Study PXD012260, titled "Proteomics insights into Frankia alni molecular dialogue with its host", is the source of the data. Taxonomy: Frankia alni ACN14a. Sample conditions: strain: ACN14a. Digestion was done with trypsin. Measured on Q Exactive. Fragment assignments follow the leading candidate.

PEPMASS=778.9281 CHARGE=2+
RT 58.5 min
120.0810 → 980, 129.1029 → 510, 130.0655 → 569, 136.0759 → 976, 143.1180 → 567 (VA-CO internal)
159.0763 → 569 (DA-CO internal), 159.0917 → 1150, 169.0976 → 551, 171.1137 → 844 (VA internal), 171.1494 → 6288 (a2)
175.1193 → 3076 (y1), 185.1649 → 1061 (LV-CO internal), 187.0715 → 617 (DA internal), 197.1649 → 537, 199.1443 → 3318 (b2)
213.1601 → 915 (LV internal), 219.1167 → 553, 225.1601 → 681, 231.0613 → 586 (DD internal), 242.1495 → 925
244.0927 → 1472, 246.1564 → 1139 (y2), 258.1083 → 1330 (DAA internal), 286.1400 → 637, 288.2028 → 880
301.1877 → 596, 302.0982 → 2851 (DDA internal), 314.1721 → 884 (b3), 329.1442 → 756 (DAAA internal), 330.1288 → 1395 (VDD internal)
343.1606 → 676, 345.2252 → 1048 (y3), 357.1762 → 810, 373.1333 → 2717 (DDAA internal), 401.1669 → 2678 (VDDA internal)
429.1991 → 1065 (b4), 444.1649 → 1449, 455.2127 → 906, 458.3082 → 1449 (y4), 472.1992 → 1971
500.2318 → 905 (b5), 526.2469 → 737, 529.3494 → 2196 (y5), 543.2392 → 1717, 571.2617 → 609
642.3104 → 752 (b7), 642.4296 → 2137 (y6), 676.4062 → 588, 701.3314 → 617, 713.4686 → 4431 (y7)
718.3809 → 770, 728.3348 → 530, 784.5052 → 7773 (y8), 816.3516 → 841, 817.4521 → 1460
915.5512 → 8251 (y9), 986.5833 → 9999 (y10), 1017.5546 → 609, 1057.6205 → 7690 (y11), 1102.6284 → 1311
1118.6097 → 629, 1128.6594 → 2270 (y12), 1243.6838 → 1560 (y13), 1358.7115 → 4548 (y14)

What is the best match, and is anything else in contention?
VVDDAAAMAALALVAR, 0.99

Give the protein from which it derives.
Tryptophan synthase beta chain (trpB, Q0RFY0), residues 359 to 374.